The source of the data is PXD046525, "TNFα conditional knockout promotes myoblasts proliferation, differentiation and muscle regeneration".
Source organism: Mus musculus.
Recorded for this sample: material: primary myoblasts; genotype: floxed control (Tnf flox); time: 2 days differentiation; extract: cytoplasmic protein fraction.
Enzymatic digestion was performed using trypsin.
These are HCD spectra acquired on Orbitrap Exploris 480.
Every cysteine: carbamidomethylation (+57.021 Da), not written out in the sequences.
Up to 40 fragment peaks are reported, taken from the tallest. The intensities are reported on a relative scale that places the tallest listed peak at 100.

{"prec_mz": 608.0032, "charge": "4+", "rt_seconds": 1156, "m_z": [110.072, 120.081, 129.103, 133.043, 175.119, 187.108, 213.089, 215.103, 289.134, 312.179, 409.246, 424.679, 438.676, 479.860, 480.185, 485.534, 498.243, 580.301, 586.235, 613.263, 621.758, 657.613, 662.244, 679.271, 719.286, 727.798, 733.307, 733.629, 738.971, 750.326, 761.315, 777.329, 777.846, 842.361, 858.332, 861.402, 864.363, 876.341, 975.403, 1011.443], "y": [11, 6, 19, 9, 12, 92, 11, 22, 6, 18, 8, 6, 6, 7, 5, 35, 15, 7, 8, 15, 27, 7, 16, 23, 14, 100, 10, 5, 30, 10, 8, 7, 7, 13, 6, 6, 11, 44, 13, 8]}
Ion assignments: y1 = 175.119, y2 = 312.179, y4 = 498.243, y5 = 613.263, y6 = 750.326, y7 = 864.363, y8 = 1011.443, y9++ = 586.235, y10++ = 621.758, y11++ = 679.271, y12++ = 727.798, y12+++ = 485.534, y13++ = 777.329, y16+++ = 657.613, y18+++ = 738.971, b2 = 215.103, b7 = 876.341, b7++ = 438.676, b8 = 975.403, y6-NH3 = 733.307, y12-NH3++ = 719.286, b7-H2O = 858.332, a2 = 187.108, internal PD = 213.089, internal CK = 289.134, imm H = 110.072, imm F = 120.081, imm C(cam) = 133.043
Peptide matches:
#1 DVDECKEVPDACFNHN(deam)GEHR - 98%
Molecular formula: C98H145N31O38S2; Error: +1.2 ppm; Matched intensity: 84%; Bonds covered: 14 of 19; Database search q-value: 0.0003; Taxon: Mus musculus; Measured neutral mass: 2427.984 Da; Residues whose order the peaks leave open: D1-V2, D3-E4, C5-E7, G17-E18